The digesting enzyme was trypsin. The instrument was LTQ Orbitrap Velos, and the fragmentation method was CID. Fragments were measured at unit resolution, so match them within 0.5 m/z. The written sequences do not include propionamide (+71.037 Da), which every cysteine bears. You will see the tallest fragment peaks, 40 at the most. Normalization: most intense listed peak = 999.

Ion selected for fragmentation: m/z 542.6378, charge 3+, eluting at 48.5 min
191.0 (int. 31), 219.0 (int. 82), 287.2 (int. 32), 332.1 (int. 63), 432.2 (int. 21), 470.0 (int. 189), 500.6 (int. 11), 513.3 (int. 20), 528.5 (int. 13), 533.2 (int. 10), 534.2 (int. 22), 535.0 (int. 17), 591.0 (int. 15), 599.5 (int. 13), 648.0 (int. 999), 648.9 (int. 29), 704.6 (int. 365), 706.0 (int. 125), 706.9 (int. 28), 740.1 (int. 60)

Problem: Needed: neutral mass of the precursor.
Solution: 1624.892 Da, calculated as (m/z − 1.00728) × 3.

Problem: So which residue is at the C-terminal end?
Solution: Lysine, symbol K.

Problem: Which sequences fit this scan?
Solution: {"FALPDGRQDIPVVAK": "very strong, 99%"}

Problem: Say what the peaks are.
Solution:
191.0	a2
219.0	b2
332.1	b3
432.2	y12+++
470.0	y13+++
648.0	y12++
704.6	y13++
740.1	y14++

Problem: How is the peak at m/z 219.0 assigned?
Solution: m/z 219.0, ion b2, the first 2 residues (FA), charge 1+.